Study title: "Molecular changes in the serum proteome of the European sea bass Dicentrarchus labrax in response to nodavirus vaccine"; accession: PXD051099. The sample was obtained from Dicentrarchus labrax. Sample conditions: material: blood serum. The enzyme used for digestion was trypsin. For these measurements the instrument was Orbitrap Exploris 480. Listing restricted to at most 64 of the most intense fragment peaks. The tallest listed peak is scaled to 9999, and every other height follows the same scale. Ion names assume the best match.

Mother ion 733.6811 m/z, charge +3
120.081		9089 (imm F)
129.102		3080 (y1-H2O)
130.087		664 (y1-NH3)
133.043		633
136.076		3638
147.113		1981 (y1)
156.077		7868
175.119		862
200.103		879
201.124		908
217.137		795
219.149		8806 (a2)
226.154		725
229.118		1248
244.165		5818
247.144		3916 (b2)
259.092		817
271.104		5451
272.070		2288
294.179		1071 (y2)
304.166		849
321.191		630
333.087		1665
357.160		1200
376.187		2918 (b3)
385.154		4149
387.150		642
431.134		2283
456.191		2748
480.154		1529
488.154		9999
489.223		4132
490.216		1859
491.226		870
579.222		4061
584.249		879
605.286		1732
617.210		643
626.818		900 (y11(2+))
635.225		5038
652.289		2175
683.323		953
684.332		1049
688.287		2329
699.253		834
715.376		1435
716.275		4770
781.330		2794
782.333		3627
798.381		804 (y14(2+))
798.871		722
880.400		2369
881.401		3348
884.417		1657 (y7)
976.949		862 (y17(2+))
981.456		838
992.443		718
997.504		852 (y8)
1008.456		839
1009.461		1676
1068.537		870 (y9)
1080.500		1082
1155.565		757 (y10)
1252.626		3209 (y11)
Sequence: FVEEVDNNPSALSEMDKFK
Certainty: 99%
Elemental formula: C96H147N23O34S | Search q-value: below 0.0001 | From protein: Multiple inositol polyphosphate phosphatase 1 (minpp1a, A0A8P4GAS6)